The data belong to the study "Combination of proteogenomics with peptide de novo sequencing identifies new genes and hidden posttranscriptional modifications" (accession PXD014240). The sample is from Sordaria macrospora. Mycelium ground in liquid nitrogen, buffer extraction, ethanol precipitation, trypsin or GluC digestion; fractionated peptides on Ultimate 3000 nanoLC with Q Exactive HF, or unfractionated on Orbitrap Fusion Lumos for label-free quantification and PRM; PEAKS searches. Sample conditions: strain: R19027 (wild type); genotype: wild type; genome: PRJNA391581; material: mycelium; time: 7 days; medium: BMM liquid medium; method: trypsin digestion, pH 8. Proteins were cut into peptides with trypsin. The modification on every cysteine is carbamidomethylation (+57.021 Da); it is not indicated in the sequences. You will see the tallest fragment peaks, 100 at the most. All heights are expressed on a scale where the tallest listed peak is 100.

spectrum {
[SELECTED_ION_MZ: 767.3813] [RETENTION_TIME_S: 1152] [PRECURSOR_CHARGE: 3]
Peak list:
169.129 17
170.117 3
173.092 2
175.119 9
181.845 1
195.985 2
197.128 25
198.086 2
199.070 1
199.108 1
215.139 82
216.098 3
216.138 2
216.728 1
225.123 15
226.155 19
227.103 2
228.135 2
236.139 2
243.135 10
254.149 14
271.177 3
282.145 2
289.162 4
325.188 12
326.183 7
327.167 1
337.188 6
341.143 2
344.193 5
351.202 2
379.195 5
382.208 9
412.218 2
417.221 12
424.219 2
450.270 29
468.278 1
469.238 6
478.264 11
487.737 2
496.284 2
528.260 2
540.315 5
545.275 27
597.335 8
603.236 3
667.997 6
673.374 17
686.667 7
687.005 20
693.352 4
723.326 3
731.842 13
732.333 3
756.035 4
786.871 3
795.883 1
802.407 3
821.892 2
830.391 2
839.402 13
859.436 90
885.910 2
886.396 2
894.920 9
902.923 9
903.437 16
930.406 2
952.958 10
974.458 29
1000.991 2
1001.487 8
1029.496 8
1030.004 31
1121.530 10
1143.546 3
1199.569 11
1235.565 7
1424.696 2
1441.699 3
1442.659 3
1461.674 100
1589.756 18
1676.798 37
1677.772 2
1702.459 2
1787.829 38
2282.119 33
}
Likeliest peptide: EIGPVQSKPENFDGEKQQNR
Reliability: high, 99%
Formula: C97H154N30O35
Theoretical neutral mass: 2299.1193 Da
Error: +1.2 ppm
Explained intensity: 72%
Cleavages seen: 16 of 19
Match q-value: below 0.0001
Observed mass: 2299.122 Da
Peak identities:
1461.674  y12
859.436  y7
215.139  a2
1787.829  y15-NH3
1676.798  y14
974.458  y8
545.275  y4
197.128  internal PV
226.155  internal KP
1589.756  y13
673.374  y5
225.123  b2-H2O
254.149  internal GPV
417.221  y3
325.188  internal PVQ
478.264  b5-H2O
1121.530  y9
243.135  b2
902.923  y15++
175.119  y1
382.208  internal GPVQ
1029.496  y18++
686.667  y18+++
1235.565  y10
326.183  internal QSK-H2O
337.188  y5++
469.238  internal KPEN
379.195  b4-H2O
540.315  internal PVQSK
344.193  internal QSK
289.162  y2
693.352  b7-H2O
603.236  internal PENFD
802.407  y6
216.098  internal QS
786.871  y13-NH3++
1441.699  b13
830.391  y14-NH3++
1424.696  b13-NH3
412.218  internal PVQS
282.145  b3-H2O
1000.991  y17++
528.260  y4-NH3
227.103  internal PE
228.135  internal VQ
487.737  y8++
496.284  b5
341.143  internal PEN
198.086  internal QS-H2O
468.278  a5
199.108  internal PE-CO